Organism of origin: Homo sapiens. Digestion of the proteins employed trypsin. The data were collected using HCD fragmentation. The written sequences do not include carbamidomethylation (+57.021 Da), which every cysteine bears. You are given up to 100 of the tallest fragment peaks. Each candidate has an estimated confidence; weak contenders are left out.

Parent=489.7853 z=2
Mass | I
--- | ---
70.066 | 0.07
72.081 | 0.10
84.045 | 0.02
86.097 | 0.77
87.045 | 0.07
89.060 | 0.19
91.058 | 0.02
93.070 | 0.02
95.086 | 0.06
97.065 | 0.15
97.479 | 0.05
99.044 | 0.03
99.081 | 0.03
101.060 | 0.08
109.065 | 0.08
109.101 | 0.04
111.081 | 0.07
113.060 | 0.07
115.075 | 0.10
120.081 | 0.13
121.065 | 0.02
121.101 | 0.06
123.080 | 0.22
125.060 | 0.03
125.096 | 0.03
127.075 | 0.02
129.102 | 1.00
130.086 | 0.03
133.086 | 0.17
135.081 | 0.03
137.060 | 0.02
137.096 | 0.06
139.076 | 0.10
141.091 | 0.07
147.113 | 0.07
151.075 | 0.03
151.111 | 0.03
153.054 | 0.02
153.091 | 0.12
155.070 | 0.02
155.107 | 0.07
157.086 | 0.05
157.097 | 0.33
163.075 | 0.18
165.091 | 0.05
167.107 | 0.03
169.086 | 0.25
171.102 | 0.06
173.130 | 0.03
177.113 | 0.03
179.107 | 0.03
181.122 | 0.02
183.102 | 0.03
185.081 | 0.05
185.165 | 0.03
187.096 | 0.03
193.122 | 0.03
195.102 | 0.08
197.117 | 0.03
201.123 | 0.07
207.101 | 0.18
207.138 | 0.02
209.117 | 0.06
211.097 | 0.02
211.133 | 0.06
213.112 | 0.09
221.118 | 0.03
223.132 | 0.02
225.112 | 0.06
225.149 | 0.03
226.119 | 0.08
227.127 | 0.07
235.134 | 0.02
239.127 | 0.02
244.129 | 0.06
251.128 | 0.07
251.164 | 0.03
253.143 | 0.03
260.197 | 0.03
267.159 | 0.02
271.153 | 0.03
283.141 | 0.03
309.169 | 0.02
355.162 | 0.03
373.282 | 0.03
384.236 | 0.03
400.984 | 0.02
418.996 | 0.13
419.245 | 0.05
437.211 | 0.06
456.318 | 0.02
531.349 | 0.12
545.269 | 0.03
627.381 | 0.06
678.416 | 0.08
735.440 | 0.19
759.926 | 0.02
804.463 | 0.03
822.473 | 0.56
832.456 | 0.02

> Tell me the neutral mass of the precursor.
977.556 Da, the result of (m/z minus 1.00728) times 2.

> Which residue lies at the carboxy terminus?
K (lysine).

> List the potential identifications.
[Carbamyl]-ISGFGTLLK - 99%

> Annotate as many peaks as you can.
y1 147.113; y2 260.197; y3 373.282; y5 531.349; y6 678.416; y7 735.440; y8 822.473; b1 157.097; b2 244.129; b8 832.456; y1-NH3 130.086; y4-H2O 456.318; y8-H2O 804.463; b2-H2O 226.119; b3-H2O 283.141; a1 129.102; immonium L/I 86.097; immonium F 120.081

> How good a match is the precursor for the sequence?
By calculation the m/z is 489.7846, which means an error of +1.5 ppm.